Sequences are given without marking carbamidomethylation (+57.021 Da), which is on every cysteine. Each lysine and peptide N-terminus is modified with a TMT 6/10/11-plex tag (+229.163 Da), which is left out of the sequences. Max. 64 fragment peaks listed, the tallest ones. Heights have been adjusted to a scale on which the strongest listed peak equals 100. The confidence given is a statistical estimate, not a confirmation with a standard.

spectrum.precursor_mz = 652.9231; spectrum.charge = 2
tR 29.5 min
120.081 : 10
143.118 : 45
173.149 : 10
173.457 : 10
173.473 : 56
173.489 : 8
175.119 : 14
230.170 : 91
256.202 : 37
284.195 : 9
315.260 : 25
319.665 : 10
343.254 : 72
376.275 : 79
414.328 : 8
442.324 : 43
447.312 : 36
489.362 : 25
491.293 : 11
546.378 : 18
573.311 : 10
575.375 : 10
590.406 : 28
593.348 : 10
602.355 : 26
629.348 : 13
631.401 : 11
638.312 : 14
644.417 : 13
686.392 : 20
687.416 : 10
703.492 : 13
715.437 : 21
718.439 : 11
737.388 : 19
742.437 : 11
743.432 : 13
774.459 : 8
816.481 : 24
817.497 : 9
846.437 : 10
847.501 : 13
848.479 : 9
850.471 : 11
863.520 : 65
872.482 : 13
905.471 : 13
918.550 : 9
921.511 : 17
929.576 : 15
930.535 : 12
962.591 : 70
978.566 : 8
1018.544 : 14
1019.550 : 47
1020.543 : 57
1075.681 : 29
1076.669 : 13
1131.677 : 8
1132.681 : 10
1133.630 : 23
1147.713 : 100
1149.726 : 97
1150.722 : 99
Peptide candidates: {"LVCLTLK": 0.99}
Monoisotopic mass: 1303.8303 Da; Precursor error: +1.0 ppm; Explained intensity: 37%; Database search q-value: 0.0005; Neutral mass: 1303.832 Da
Fragment matches:
120.081 : 10 unknown
143.118 : 45 unknown
173.149 : 10 unknown
173.457 : 10 unknown
173.473 : 56 unknown
173.489 : 8 unknown
175.119 : 14 unknown
230.170 : 91 tag ion
256.202 : 37 unknown
284.195 : 9 unknown
315.260 : 25 a1
319.665 : 10 unknown
343.254 : 72 b1
376.275 : 79 y1
414.328 : 8 a2
442.324 : 43 b2
447.312 : 36 unknown
489.362 : 25 y2
491.293 : 11 unknown
546.378 : 18 unknown
573.311 : 10 unknown
575.375 : 10 unknown
590.406 : 28 y3
593.348 : 10 unknown
602.355 : 26 b3
629.348 : 13 unknown
631.401 : 11 unknown
638.312 : 14 unknown
644.417 : 13 precursor-NH3++
686.392 : 20 unknown
687.416 : 10 unknown
703.492 : 13 y4
715.437 : 21 b4
718.439 : 11 unknown
737.388 : 19 unknown
742.437 : 11 unknown
743.432 : 13 unknown
774.459 : 8 unknown
816.481 : 24 b5
817.497 : 9 unknown
846.437 : 10 unknown
847.501 : 13 unknown
848.479 : 9 unknown
850.471 : 11 unknown
863.520 : 65 y5
872.482 : 13 unknown
905.471 : 13 unknown
918.550 : 9 unknown
921.511 : 17 unknown
929.576 : 15 b6
930.535 : 12 unknown
962.591 : 70 y6
978.566 : 8 unknown
1018.544 : 14 unknown
1019.550 : 47 unknown
1020.543 : 57 unknown
1075.681 : 29 unknown
1076.669 : 13 unknown
1131.677 : 8 unknown
1132.681 : 10 unknown
1133.630 : 23 unknown
1147.713 : 100 unknown
1149.726 : 97 unknown
1150.722 : 99 unknown

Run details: The sample was prepared from Chlamydomonas reinhardtii. Sample conditions: material: extracellular vesicles from culture medium. The sample was digested using trypsin. Mass spectrometer: Orbitrap Fusion. Fragmentation method: HCD.